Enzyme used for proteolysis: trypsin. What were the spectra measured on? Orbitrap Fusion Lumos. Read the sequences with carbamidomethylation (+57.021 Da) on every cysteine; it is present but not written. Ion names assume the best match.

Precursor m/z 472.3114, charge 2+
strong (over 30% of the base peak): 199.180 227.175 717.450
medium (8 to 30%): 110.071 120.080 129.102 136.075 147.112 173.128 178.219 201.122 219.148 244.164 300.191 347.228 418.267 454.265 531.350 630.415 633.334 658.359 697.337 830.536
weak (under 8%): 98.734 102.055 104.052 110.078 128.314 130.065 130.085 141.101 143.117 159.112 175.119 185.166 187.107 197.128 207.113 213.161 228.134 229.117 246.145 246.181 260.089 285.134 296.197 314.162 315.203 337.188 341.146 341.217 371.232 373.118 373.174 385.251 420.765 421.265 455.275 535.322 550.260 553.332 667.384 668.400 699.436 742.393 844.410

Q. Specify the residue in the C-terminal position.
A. K = lysine.

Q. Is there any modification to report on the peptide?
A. No.

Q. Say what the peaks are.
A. y1 +K (147.112), y2 +V (246.181), y3 +T (347.228), y4 +A (418.267), y5 +L (531.350), y6 +V (630.415), y7 +S (717.450), y8 +L (830.536), b2 +LL (227.175), y1-H2O (129.102), y1-NH3 (130.085), y4-NH3(2+) (201.122), y7-H2O (699.436), b3-H2O (296.197), a2 (199.180), internal SV-CO (159.112), internal VL-CO (185.166), internal SV (187.107), internal VL (213.161), internal LSV (300.191)

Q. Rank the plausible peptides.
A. LLSVLATVK (high, 99%)